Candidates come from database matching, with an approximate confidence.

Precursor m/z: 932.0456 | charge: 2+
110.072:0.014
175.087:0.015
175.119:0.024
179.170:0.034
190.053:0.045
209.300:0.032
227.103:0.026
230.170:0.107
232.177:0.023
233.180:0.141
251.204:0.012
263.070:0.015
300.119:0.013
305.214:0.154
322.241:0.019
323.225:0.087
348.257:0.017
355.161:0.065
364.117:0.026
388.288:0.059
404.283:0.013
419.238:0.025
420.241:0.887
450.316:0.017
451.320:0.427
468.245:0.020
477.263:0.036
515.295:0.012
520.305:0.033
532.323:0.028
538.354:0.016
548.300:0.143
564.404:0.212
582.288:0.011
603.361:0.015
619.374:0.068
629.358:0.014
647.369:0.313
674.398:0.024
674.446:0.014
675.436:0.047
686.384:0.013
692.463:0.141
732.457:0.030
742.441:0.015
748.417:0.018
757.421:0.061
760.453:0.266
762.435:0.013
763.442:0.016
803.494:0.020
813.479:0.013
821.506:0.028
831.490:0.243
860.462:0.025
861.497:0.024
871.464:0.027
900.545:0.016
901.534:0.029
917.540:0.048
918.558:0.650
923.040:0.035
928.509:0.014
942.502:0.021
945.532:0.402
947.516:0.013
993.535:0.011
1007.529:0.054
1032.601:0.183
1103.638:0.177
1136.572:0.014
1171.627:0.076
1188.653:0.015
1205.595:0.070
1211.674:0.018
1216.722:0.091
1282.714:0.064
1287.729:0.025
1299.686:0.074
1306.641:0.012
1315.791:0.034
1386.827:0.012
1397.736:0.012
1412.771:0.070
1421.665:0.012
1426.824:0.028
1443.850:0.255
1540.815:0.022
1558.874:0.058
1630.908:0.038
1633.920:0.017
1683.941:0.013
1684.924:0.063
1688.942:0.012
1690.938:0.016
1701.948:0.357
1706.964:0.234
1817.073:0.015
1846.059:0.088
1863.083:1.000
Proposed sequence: (+304.21)-N(+0.98)GAVIANPEQLK(+304.21) [99%]
Mods: a TMTpro tag on the N-terminus, deamidation on N1 and a TMTpro tag on K12
Cleavages seen: 11 of 11
Precursor neutral mass: 1862.077 Da
Order not shown by the fragments: none
Ion assignments:
mz,ion
227.103,PE internal
305.214,cleaved tag
355.161,PEQ internal
420.241,b1
451.320,y1
468.245,PEQL internal
477.263,b2
520.305,a3
548.300,b3
564.404,y2
619.374,a4
629.358,b4-18
647.369,b4
675.436,y3-17
692.463,y3
732.457,a5
742.441,b5-18
760.453,b5
803.494,y4-18
813.479,b6-18
821.506,y4
831.490,b6
900.545,y5-18
901.534,y5-17
917.540,a7
918.558,y5
923.040,parent-18^2+
928.509,b7-17
945.532,b7
1032.601,y6
1103.638,y7
1171.627,b9
1216.722,y8
1299.686,b10
1315.791,y9
1386.827,y10
1412.771,b11
1426.824,y11-17
1443.850,y11
1863.083,parent

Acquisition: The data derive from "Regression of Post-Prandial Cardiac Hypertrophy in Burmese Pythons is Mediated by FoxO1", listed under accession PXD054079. Organism(s): Python bivittatus. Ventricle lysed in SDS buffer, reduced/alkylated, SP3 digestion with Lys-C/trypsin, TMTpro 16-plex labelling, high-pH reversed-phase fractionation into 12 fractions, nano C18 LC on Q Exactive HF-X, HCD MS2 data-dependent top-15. Recorded for this sample: material: heart ventricle tissue; mixed: pooled feeding timepoints (TMT multiplex). The proteins had been digested by trypsin. Run on Q Exactive HF-X. Where isotope peaks gave a fragment's charge, it was converted to its singly charged m/z.